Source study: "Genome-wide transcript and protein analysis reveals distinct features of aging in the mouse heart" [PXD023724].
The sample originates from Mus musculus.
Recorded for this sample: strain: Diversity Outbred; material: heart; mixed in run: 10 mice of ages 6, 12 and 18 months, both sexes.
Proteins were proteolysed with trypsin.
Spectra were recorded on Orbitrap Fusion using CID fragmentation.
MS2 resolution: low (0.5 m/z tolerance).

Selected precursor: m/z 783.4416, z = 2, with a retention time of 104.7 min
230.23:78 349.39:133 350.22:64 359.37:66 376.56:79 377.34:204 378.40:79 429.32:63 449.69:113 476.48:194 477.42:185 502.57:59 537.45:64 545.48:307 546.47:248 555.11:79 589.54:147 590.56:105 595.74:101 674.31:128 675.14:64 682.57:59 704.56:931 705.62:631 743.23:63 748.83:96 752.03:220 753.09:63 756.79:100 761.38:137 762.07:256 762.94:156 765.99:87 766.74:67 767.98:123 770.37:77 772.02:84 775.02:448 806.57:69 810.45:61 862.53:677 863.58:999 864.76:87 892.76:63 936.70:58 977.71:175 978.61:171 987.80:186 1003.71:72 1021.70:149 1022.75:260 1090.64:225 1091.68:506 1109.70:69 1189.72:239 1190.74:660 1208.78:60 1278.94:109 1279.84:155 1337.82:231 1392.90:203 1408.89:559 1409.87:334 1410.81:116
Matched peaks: 359.37 (y3 +ALR); 545.48 (y5 +SV); 761.38 (y7 +SE); 862.53 (y8 +T); 977.71 (y9 +D); 1090.64 (y10 +L); 1189.72 (y11 +V); 595.74 (y11(2+)); 377.34 (b1 +[+229.1629]-F); 476.48 (b2 +V); 589.54 (b3 +L); 704.56 (b4 +D); 892.76 (b6 +TS); 1021.70 (b7 +E); 1003.71 (b7-H2O); 349.39 (a1)
Interpretation: [+229.1629]-FVLDTSESVALR, 99%
Elemental formula: C67[13C]4H117N16[15N]O22
Theoretical neutral mass: 1564.8664 Da
Matched intensity: 30%
Bond coverage: 8 of 11
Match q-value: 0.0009
Organism: Mus musculus